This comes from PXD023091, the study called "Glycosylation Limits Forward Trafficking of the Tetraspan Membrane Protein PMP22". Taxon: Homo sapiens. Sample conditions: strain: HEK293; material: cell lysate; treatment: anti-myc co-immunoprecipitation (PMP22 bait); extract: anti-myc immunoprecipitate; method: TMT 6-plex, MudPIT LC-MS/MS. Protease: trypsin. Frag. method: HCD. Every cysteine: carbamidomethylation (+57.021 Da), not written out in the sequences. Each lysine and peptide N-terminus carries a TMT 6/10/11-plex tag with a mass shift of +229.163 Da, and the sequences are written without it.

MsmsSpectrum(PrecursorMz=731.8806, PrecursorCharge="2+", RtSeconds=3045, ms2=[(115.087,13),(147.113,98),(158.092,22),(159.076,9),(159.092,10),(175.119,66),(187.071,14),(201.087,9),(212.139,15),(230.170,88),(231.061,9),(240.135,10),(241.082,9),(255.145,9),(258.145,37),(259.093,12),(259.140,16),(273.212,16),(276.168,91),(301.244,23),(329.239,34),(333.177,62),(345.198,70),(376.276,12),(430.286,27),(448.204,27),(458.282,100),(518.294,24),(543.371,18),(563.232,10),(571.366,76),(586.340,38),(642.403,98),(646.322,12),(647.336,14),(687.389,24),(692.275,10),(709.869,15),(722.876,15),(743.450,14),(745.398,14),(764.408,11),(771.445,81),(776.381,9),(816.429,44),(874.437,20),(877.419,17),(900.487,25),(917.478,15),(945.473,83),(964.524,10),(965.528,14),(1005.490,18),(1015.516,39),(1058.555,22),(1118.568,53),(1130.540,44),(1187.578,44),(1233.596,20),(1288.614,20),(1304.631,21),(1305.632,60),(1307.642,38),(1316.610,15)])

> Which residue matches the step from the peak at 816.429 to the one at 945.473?
They sit 129.044 apart, and that matches glutamate (E) (residue mass 129.043).

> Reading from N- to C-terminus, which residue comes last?
It is arginine (R).

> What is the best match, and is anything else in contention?
DIQTEEIETR [high]

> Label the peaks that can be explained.
mz,ion
158.09,y1-NH3
175.12,y1
230.17,whole tag
259.14,y2-NH3
276.17,y2
345.20,b1
430.29,a2
458.28,b2
518.29,y4
586.34,b3
647.34,y5
687.39,b4
722.88,parent-H2O++
776.38,y6
816.43,b5
877.42,y7
917.48,a6
945.47,b6
1005.49,y8
1058.56,b7
1118.57,y9

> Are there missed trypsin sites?
Zero.